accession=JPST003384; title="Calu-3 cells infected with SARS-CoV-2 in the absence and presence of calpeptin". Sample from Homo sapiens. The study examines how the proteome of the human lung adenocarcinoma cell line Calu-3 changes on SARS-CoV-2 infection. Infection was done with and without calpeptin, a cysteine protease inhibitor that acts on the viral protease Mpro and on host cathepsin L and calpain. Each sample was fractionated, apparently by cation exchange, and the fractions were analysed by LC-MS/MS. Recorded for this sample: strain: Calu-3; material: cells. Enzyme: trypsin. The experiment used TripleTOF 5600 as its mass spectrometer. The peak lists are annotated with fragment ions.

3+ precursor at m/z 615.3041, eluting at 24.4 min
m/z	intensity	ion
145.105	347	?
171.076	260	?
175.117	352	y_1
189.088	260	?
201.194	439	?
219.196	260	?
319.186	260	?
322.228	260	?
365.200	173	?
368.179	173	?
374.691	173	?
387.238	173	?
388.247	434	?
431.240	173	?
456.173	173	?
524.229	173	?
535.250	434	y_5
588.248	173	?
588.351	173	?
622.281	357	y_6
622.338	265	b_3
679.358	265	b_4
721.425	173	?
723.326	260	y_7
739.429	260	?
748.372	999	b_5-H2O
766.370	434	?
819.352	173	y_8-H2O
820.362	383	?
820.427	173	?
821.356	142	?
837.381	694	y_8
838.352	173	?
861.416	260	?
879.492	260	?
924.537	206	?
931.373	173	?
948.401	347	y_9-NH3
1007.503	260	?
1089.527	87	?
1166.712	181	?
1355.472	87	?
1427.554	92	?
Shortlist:
1) (itraq8)-TTDGSLQNTSSEGSR (very high)
Precursor mass error: +2.3 ppm | Share of listed intensity explained: 36% | Bond coverage: 7 of 14 | Protein match: Isoform 1 of Fragile X messenger ribonucleoprotein 1 (FMR1, Q06787-2) | Residues: 552-566 | Protein's organism: Homo sapiens | Precursor neutral mass: 1842.890 Da